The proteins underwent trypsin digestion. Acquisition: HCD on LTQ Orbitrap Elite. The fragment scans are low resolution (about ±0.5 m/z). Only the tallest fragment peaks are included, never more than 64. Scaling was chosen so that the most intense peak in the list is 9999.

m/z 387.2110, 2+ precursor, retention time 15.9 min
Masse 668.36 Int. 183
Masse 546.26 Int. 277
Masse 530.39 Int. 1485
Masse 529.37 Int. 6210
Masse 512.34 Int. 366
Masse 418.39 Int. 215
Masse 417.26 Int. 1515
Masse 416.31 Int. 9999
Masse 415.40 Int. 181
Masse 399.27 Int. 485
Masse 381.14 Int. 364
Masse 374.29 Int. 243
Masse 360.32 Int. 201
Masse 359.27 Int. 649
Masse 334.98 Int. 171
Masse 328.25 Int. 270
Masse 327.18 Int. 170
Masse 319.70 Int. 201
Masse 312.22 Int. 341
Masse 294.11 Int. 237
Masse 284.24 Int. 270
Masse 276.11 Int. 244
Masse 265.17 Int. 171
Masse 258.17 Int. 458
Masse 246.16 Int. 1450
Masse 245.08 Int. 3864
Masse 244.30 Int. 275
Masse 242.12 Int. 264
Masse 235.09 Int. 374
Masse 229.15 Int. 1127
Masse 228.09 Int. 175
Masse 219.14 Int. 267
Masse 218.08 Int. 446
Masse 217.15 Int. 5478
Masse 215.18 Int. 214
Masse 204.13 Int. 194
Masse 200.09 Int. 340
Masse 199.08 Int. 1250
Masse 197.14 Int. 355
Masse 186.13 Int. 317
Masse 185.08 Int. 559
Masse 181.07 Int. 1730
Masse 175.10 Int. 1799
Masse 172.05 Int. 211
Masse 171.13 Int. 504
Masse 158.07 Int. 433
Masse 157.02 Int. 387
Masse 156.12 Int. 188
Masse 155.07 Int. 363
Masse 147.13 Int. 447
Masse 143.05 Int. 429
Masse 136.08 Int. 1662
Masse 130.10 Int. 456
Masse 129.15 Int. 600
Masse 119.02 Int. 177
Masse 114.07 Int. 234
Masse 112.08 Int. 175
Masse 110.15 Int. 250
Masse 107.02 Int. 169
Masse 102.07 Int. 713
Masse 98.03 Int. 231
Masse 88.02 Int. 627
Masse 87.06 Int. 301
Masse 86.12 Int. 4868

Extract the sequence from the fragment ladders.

The precursor sits at m/z 387.2110 with charge 2+, so the neutral mass is 772.407 Da.

From the C-terminus, the y series, with water plus one proton (19.018) as its origin:
y1 175.10: +156.08 = R
y2 246.16: +71.06 = A
y3 359.27: +113.11 = L/I
y4 416.31: +57.04 = G
y5 529.37: +113.06 = L/I
MH+ - last y ion: 244.04 = possibly D + E, or F + P, or L/I + M, or M(+15.99) + P

Reading, N- to C-terminus: (244.04 Da)LGLAR (unresolved stretches are given as masses). I and L are not distinguished.

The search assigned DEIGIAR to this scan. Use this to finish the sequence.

The gap of 244.04 is DE, calculated 244.070.
Peptide mass: 772.408 Da (calculated).

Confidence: confident
Annotated peaks:
86.12 → imm. L/I
88.02 → a1
158.07 → y1-NH3
175.10 → y1
217.15 → a2
229.15 → y2-NH3
245.08 → b2
246.16 → y2
359.27 → y3
360.32 → y3 M+1
399.27 → y4-NH3
416.31 → y4
417.26 → y4 M+1
512.34 → y5-NH3
529.37 → y5
530.39 → y5 M+1